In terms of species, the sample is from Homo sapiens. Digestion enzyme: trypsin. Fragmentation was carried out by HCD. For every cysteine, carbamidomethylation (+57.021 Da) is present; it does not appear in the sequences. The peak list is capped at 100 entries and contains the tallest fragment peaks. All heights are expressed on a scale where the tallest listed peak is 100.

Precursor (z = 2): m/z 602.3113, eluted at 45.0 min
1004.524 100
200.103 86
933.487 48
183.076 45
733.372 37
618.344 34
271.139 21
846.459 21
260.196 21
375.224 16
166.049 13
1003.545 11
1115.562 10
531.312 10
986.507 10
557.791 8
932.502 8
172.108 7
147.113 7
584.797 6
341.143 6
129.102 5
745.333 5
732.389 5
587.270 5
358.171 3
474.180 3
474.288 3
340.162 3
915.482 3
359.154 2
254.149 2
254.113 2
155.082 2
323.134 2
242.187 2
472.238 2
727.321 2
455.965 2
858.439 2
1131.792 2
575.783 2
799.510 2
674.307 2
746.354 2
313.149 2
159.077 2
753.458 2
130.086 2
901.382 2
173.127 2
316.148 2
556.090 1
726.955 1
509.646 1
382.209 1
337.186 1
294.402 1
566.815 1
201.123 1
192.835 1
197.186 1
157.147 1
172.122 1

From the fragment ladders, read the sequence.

The neutral mass of the precursor (m/z 602.3113, 2+) is 1202.608 Da.

In the y series, reading runs from the C-terminus and begins at water plus a proton (19.018):
y1 147.113: +128.095 = K
y2 260.196: +113.083 = L/I
y3 375.224: +115.028 = D
y4 474.288: +99.064 = V
y5 531.312: +57.024 = G
y6 618.344: +87.032 = S
y7 733.372: +115.028 = a mass that would fit D
y8 846.459: +113.087 = L/I
y9 933.487: +87.028 = S
y10 1004.524: +71.037 = A
Whole peptide (MH+) minus the last y ion: 199.09 = tentatively A + Q, order unknown

b series, N-terminal residue first, counted from a proton (1.007):
b2 200.103: +199.096 = tentatively A + Q, order unknown
b3 271.139: +71.036 = A
b4 358.171: +87.032 = S

So far the sequence reads [gap 199.096]ASL[gap 115.028]SGVDLK, with masses in place of the unread parts. I and L are not distinguished.

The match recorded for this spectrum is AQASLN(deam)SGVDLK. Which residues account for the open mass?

199.096 Da is AQ, whose residues add up to 199.096.
115.028 Da is N(deam), whose residues add up to 115.027.
Total: 1202.614 Da calculated, 1202.608 Da from the precursor.

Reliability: secure
Labelled peaks: y1-H2O at 129.102, y1-NH3 at 130.086, y1 at 147.113, int. AS at 159.077, a2 at 172.108, int. SL-CO at 173.127, b2-NH3 at 183.076, b2 at 200.103, int. SL at 201.123, y2-H2O at 242.187, b3-NH3 at 254.113, y2 at 260.196, b3 at 271.139, int. SLN(deam) at 316.148, b4-H2O at 340.162, b4-NH3 at 341.143, b4 at 358.171, int. N(deam)SGV at 359.154, y3 at 375.224, y4 at 474.288, y5 at 531.312, y11-H2O++ at 557.791, y6 at 618.344, y7 at 733.372, y8 at 846.459, y9-H2O at 915.482, y9 at 933.487, y10-H2O at 986.507, y10 at 1004.524, y11-NH3 at 1115.562